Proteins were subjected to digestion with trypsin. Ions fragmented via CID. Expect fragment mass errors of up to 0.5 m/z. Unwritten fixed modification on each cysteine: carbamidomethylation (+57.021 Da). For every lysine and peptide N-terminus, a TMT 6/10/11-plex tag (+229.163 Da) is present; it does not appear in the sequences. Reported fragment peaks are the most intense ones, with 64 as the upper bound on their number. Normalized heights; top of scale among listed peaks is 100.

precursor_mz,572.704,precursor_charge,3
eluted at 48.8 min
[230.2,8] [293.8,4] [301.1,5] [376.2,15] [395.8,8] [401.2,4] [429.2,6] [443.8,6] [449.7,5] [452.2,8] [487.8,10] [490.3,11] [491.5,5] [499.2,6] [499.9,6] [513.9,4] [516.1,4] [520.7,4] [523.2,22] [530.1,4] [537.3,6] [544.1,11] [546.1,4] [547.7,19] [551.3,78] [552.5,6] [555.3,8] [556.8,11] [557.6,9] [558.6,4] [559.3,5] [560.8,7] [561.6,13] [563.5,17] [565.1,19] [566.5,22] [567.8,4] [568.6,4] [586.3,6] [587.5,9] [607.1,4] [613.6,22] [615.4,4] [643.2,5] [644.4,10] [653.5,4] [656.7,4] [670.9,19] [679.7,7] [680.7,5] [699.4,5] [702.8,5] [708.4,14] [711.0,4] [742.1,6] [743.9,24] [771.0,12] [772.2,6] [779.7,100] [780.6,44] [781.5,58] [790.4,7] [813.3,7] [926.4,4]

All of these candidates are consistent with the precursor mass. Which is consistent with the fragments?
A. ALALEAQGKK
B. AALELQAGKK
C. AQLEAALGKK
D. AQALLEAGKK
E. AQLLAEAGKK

Option C.

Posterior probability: 0.99
Fragment assignments:
ion	m/z
y6++	523.2
b9++	670.9
y1+	376.2
y9++	708.4
y5++	487.8
y8++	644.4
y3+	790.4
b2+	429.2
b1+	301.1
b7+	926.4
a2+	401.2